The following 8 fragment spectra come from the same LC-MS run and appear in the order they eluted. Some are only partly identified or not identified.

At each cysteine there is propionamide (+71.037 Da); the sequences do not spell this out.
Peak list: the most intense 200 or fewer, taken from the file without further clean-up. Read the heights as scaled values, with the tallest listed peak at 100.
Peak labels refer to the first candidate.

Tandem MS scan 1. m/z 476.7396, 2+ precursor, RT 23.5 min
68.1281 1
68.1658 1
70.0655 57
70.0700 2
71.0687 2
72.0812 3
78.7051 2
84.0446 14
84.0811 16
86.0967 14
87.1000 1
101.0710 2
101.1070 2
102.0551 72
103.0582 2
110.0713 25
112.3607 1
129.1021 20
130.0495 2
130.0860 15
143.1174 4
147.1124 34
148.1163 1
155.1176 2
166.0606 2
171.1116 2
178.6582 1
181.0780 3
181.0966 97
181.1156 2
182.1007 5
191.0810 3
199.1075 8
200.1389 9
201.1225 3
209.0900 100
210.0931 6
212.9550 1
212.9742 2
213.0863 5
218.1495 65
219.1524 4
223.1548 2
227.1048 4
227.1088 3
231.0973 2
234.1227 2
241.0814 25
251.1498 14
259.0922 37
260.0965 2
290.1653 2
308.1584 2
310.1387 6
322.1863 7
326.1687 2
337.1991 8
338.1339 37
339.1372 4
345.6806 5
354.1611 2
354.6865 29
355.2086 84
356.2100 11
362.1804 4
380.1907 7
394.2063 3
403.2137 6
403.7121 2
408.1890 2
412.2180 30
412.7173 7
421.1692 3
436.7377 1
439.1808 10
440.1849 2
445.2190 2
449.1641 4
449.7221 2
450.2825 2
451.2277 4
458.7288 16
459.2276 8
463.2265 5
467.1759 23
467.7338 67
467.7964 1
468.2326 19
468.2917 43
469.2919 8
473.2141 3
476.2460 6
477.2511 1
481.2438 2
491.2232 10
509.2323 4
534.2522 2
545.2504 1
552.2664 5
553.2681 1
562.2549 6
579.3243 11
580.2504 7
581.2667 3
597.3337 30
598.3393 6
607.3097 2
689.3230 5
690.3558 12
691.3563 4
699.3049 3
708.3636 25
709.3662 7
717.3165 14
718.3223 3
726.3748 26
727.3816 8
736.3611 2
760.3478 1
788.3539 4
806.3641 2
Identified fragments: 70.07 is P immonium, 71.07 is P immonium iso1, 84.04 is E-H2O immonium, 84.08 is K-NH3 immonium, 86.10 is L/I immonium, 87.10 is L/I immonium iso1, 101.11 is K immonium, 102.06 is a1, 103.06 is a1 iso1, 110.07 is H immonium, 129.10 is y1-H2O, 130.09 is y1-NH3, 147.11 is y1, 148.12 is y1 iso1, 199.11 is a2, 200.14 is y2-H2O, 201.12 is y2-NH3, 209.09 is b2-H2O, 210.09 is b2-H2O iso1, 218.15 is y2, 219.15 is y2 iso1, 223.15 is internal IH-CO, 227.10 is b2, 231.10 is internal EE-CO, 241.08 is internal EE-H2O, 251.15 is internal IH, 259.09 is internal EE, 260.10 is internal EE iso1, 290.17 is y5-H2O++, 322.19 is internal IHA, 337.20 is y3-H2O, 338.13 is b3-H2O, 339.14 is b3-H2O iso1, 354.69 is y6-H2O++, 355.21 is y3, 356.21 is y3 iso1, 362.18 is internal EIH-H2O, 380.19 is internal EIH, 403.21 is y7-H2O++, 403.71 is y7-H2O++ iso1, 412.22 is y7++, 412.72 is y7++ iso1, 450.28 is y4-H2O, 451.23 is internal EIHA, 467.18 is b4-H2O, 467.73 is precursor-H2O++, 468.23 is precursor-H2O++ iso1, 468.29 is y4, 469.29 is y4 iso1, 509.23 is internal EEIH, 579.32 is y5-H2O, 597.33 is y5, 598.34 is y5 iso1, 708.36 is y6-H2O, 709.37 is y6-H2O iso1, 717.32 is b6-H2O, 718.32 is b6-H2O iso1, 726.37 is y6, 727.38 is y6 iso1, 788.35 is b7-H2O, 806.36 is b7
Best candidate: EPEEIHAK (99%)
Calculated mass: 951.4662 Da | Protein: Methanethiol oxidase (SELENBP1, Q2KJ32) | Cleavage: one end was not made by the enzyme

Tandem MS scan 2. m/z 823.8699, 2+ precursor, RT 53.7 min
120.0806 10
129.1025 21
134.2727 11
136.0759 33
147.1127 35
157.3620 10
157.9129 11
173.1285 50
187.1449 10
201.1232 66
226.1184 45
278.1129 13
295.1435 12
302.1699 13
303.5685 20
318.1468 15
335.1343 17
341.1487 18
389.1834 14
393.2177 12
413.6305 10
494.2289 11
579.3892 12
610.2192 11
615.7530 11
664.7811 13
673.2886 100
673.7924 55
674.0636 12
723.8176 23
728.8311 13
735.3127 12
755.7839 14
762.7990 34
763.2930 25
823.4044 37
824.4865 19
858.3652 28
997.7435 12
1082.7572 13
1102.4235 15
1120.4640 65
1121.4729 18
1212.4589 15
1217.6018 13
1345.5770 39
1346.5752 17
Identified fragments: 120.08 is F immonium, 129.10 is y1-H2O, 136.08 is Y immonium, 147.11 is y1, 173.13 is a2, 201.12 is b2, 226.12 is internal PQ, 278.11 is internal NY, 302.17 is b3, 494.23 is y4, 615.75 is y10-H2O++, 664.78 is y11-NH3++, 673.29 is y11++, 673.79 is y11++ iso1, 723.82 is y12++, 858.37 is y7, 1120.46 is y9, 1121.47 is y9 iso1, 1345.58 is y11, 1346.58 is y11 iso1
Best candidate: TVTPQN(+0.98)FSNYESMK (80%)

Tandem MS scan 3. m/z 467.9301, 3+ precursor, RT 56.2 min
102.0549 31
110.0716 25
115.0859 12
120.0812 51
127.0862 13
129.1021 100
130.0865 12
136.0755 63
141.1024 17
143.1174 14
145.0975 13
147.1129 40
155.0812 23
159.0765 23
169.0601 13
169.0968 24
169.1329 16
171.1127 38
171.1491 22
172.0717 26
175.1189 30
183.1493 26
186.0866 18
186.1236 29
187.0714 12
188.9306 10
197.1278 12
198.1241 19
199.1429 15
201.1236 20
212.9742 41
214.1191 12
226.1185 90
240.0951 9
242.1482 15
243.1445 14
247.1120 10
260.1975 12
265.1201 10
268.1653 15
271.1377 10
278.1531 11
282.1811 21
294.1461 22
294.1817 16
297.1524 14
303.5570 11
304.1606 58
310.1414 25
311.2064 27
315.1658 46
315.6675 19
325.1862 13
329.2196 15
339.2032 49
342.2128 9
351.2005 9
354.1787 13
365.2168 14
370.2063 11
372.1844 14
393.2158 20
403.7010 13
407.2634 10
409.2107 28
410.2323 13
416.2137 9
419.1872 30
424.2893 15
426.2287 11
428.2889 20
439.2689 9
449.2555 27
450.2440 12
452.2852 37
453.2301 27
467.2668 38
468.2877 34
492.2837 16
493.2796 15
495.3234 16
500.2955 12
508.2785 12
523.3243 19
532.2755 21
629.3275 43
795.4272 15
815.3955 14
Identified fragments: 129.10 is y1-H2O, 130.09 is y1-NH3, 143.12 is a2, 147.11 is y1, 171.11 is b2, 268.17 is b3, 310.14 is y2, 311.21 is a4, 339.20 is b4, 409.21 is y3, 424.29 is a5, 452.29 is b5, 508.28 is y4, 523.32 is b6, 795.43 is b9
Best candidate: LGPALATGNVVVM(+31.99)K (85%)
Calculated mass: 1400.7697 Da | Protein: Aldehyde dehydrogenase, mitochondrial (ALDH2, P20000)

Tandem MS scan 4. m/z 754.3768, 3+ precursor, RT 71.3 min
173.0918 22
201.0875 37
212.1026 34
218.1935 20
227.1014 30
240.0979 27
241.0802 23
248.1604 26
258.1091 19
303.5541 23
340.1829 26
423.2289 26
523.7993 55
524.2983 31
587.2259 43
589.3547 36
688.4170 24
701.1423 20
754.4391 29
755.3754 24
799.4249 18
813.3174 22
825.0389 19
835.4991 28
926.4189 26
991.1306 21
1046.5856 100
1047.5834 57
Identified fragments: 173.09 is a2, 201.09 is b2, 212.10 is internal PN, 227.10 is internal EP, 240.10 is internal EQ-H2O, 248.16 is y2, 258.11 is internal EQ, 523.80 is y9++, 524.30 is y9++ iso1, 587.23 is b5, 589.35 is y5, 688.42 is y6, 813.32 is b7, 835.50 is y7, 926.42 is b8, 1046.59 is y9, 1047.58 is y9 iso1
Best candidate: AEEQEPELTSTPNFVVE(+14.02)VTK (40%)

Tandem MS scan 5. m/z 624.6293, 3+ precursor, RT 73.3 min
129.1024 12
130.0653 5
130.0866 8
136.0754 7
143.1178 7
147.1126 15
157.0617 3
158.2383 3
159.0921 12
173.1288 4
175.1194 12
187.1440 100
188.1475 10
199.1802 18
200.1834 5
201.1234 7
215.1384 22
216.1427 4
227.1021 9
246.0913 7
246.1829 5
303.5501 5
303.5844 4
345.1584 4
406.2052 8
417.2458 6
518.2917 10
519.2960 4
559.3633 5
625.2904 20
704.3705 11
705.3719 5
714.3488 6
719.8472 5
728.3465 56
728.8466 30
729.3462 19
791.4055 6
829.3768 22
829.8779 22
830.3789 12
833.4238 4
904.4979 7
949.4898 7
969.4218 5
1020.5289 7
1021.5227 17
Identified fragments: 129.10 is y1-H2O, 130.09 is y1-NH3, 147.11 is y1, 159.09 is W immonium, 173.13 is internal LS-CO, 187.14 is a2, 188.15 is a2 iso1, 201.12 is internal LS, 215.14 is b2, 216.14 is b2 iso1, 227.10 is internal PE, 246.18 is y2, 417.25 is y4, 518.29 is y5, 519.30 is y5 iso1, 704.37 is y6, 705.37 is y6 iso1, 728.35 is y12++, 728.85 is y12++ iso1, 729.35 is y12++ iso2, 829.38 is y14++, 829.88 is y14++ iso1, 830.38 is y14++ iso2
Best candidate: TLSDPELFNEWTGNVK plus a sodium ion in place of a proton (+21.982 Da), site not determined (90%)
Protein: Aspartate aminotransferase, cytoplasmic (GOT1, P33097)

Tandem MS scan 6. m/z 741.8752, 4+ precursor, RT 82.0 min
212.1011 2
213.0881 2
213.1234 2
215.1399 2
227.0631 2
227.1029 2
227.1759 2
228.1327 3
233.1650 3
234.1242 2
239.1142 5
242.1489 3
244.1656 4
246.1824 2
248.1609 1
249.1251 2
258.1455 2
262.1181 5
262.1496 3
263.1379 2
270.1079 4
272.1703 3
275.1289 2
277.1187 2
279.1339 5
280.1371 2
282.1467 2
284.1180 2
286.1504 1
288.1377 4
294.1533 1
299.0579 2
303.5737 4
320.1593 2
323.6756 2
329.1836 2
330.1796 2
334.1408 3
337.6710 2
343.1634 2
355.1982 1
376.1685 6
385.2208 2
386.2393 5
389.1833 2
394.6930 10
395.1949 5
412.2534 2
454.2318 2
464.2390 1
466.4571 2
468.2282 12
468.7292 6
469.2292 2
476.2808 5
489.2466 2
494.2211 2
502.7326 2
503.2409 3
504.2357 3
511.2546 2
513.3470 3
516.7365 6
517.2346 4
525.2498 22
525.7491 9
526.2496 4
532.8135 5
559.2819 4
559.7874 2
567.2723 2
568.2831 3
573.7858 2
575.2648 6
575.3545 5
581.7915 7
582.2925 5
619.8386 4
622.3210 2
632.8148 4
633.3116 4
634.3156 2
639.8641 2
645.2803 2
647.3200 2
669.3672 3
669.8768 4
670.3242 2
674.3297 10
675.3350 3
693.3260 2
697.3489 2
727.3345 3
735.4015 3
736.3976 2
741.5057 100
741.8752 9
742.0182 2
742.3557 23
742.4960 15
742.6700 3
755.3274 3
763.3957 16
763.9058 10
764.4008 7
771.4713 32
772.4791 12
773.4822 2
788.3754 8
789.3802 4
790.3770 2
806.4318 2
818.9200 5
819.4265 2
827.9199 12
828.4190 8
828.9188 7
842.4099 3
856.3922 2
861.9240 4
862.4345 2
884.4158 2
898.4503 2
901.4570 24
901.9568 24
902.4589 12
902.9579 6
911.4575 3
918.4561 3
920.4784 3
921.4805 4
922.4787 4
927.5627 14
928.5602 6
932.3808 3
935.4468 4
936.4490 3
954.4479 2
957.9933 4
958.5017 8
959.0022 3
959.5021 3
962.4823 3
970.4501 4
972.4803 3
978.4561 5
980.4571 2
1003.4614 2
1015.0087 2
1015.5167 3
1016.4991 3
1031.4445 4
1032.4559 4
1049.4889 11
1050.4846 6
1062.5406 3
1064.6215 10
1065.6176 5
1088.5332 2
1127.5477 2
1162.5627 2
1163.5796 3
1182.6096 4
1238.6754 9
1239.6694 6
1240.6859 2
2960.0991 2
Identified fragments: 215.14 is internal TI, 228.13 is internal NI, 234.12 is internal NF-CO, 239.11 is b2, 249.13 is internal FE-CO, 262.12 is internal NF, 262.15 is y2, 277.12 is internal FE, 279.13 is b5-H2O++, 288.14 is b5++, 294.15 is internal HGV, 334.14 is internal FEG, 337.67 is b6++, 376.17 is b3, 386.24 is y7++, 394.69 is b7++, 395.19 is b7++ iso1, 468.23 is b8++, 468.73 is b8++ iso1, 469.23 is b8++ iso2, 476.28 is y4, 489.25 is internal NFNI, 504.24 is b4, 516.74 is b9-NH3++, 517.23 is b9-NH3++ iso1, 525.25 is b9++, 525.75 is b9++ iso1, 526.25 is b9++ iso2, 532.81 is y10++, 575.26 is b5, 575.35 is y5, 581.79 is b10++, 582.29 is b10++ iso1, 619.84 is y11++, 669.37 is y12++, 674.33 is b6, 675.34 is b6 iso1, 763.40 is y14++, 771.47 is y7, 772.48 is y7 iso1, 773.48 is y7 iso2, 788.38 is b7, 789.38 is b7 iso1, 790.38 is b7 iso2, 818.92 is y15-H2O++, 819.43 is y15-H2O++ iso1, 827.92 is y15++, 828.42 is y15++ iso1, 828.92 is y15++ iso2, 901.46 is y16++, 901.96 is y16++ iso1, 902.46 is y16++ iso2, 902.96 is y16++ iso3, 927.56 is y9, 928.56 is y9 iso1, 935.45 is b8, 936.45 is b8 iso1, 957.99 is y17++, 958.50 is y17++ iso1, 959.00 is y17++ iso2, 959.50 is y17++ iso3, 1015.01 is y18++, 1015.52 is y18++ iso1, 1049.49 is b9, 1050.48 is b9 iso1, 1064.62 is y10, 1065.62 is y10 iso1, 1162.56 is b10, 1238.68 is y11, 1239.67 is y11 iso1
Best candidate: THHQAVNFNIFEGMVCHGVPVVTISR via the M+1 peak (99%)
Calculated mass: 2962.4694 Da | Protein: Dihydropyrimidinase (DPYS, E1BFN6)

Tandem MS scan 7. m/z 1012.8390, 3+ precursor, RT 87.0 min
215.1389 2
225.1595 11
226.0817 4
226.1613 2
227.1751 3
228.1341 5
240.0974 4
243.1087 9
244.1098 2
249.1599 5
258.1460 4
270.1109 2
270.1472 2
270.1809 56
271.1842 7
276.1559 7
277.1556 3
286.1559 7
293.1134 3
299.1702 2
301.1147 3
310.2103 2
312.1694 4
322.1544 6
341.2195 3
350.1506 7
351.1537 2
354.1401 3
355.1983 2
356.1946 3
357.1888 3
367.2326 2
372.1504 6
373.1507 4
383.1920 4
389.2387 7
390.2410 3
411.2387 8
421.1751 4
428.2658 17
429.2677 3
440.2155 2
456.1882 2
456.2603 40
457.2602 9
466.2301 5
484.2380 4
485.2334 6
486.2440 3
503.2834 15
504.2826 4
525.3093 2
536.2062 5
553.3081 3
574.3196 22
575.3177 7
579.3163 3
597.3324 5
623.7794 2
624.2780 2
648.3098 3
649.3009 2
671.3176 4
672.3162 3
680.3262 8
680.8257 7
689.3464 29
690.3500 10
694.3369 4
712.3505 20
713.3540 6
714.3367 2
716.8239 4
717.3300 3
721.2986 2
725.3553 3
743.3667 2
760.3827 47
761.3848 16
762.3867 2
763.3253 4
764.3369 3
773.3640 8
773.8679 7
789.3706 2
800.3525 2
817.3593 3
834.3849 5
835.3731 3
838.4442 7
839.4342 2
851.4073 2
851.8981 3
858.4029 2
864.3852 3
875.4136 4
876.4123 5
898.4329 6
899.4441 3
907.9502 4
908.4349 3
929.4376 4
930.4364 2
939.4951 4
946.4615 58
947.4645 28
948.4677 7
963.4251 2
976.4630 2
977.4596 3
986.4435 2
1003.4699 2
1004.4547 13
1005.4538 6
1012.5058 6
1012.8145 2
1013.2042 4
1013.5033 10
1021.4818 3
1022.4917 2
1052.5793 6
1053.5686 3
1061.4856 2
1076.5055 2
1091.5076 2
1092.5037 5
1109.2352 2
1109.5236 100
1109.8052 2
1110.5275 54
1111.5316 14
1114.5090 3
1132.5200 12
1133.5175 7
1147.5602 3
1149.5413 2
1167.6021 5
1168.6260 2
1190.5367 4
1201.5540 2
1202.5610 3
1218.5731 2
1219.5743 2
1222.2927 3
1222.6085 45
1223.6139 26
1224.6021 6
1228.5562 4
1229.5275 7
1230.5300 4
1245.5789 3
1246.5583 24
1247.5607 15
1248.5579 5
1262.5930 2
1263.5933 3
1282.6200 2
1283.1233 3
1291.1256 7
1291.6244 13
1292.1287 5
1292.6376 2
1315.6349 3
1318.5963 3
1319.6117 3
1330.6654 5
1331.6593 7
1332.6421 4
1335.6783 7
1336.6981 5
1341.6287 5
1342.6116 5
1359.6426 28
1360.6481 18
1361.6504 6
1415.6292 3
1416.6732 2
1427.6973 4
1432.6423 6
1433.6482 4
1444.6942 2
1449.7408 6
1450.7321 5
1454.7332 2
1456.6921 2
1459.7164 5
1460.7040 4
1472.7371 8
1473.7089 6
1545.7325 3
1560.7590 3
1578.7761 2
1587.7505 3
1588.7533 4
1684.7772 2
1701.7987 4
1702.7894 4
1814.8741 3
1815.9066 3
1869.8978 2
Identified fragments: 215.14 is internal LT, 227.18 is internal LI, 228.13 is internal NL, 243.11 is internal QN, 244.11 is internal QN iso1, 249.16 is internal IY-CO, 258.15 is y2-H2O, 270.18 is b3, 271.18 is b3 iso1, 276.16 is y2, 277.16 is internal IY, 286.16 is internal VW, 293.11 is internal YE, 299.17 is internal ANL, 301.11 is internal DAN, 322.15 is internal YW-CO, 341.22 is internal NLI, 350.15 is internal YW, 351.15 is internal YW iso1, 354.14 is internal EQN-H2O, 356.19 is internal QNL, 372.15 is internal EQN, 373.15 is internal WAD, 383.19 is internal PN(+0.98)GL, 389.24 is y3, 390.24 is internal LIY, 428.27 is a4, 429.27 is a4 iso1, 456.19 is internal WPN(+0.98)G, 456.26 is b4, 457.26 is b4 iso1, 484.24 is internal PN(+0.98)GLT, 485.23 is internal EQNL, 503.28 is y4, 504.28 is internal NLIY, 553.31 is b5, 574.32 is y5, 575.32 is y5 iso1, 689.35 is y6, 690.35 is y6 iso1, 725.36 is b7, 760.38 is y7, 761.38 is y7 iso1, 762.39 is y7 iso2, 838.44 is b8, 929.44 is y8-NH3, 930.44 is y8-NH3 iso1, 939.50 is b9, 946.46 is y8, 947.46 is y8 iso1, 948.47 is y8 iso2, 1052.58 is b10, 1091.51 is y9-H2O, 1092.50 is y9-NH3, 1109.52 is y9, 1110.53 is y9 iso1, 1111.53 is y9 iso2, 1147.56 is y19-H2O++, 1167.60 is b11, 1222.61 is y10, 1223.61 is y10 iso1, 1282.62 is y22-NH3++, 1283.12 is y22-NH3++ iso1, 1291.13 is y22++, 1291.62 is y22++ iso1, 1292.13 is y22++ iso2, 1292.64 is y22++ iso3, 1330.67 is b12, 1331.66 is b12 iso1, 1449.74 is y12, 1450.73 is y12 iso1, 1459.72 is b13, 1560.76 is y13-NH3, 1684.78 is b15-NH3, 1701.80 is b15, 1702.79 is b15 iso1, 1869.90 is y15
Best candidate: GLVWPN(+0.98)GLTLDYEQNLIYWADANLEK (95%)
Calculated mass: 3035.4917 Da | Protein: Low-density lipoprotein receptor-related protein 2 (LRP2, F1N6H1)

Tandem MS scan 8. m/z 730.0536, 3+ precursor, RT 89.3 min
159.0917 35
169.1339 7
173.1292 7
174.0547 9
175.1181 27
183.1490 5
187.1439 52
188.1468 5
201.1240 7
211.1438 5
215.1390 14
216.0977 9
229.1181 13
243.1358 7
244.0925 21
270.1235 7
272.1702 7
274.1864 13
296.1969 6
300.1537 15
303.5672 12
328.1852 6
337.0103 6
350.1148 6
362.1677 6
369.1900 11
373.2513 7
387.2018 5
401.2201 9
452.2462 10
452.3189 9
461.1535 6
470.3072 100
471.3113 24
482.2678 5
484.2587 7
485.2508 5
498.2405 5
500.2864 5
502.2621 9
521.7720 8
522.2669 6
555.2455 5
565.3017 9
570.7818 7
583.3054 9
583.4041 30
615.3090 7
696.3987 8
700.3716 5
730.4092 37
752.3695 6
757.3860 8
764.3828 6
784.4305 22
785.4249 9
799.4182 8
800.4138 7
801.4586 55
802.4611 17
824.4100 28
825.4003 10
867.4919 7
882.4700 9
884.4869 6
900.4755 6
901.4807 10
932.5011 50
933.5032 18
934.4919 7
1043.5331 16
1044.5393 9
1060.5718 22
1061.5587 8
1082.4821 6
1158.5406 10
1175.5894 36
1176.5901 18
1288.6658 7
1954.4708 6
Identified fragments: 159.09 is W immonium, 173.13 is internal TV-CO, 175.12 is y1, 183.15 is internal LP-CO, 187.14 is a2, 188.15 is a2 iso1, 201.12 is internal TV, 211.14 is internal LP, 215.14 is b2, 216.10 is internal DQ-CO, 229.12 is internal LD, 244.09 is internal DQ, 274.19 is y2, 296.20 is internal PVV, 300.15 is internal LDA, 328.19 is internal VLD, 350.11 is internal MW(+31.99), 369.19 is internal WTV-H2O, 373.25 is y3, 387.20 is internal WTV, 401.22 is b3, 470.31 is y4, 471.31 is y4 iso1, 484.26 is b4-H2O, 500.29 is internal LWTV, 502.26 is b4, 522.27 is y8-NH3++, 583.40 is y5, 696.40 is b6-H2O, 784.43 is y6-NH3, 801.46 is y6, 802.46 is y6 iso1, 882.47 is b8-H2O, 900.48 is b8, 932.50 is y7, 933.50 is y7 iso1, 1043.53 is y8-NH3, 1044.54 is y8-NH3 iso1, 1060.57 is y8, 1158.54 is y9-NH3, 1175.59 is y9, 1176.59 is y9 iso1, 1288.67 is y10
Best candidate: TLWTVLDAIDQMW(+31.99)LPVVR (90%)
Calculated mass: 2187.1398 Da

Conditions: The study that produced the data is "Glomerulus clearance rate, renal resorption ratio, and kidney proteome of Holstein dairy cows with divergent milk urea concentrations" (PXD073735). This one is from Bos taurus. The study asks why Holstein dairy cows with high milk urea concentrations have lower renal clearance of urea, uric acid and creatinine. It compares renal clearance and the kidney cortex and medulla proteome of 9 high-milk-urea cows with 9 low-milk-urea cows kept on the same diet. Experimental condition: strain: German Holstein; material: kidney cortex and medulla; medium: total mixed ration, 15% crude protein. The proteins underwent trypsin digestion. The instrument used was Q Exactive HF.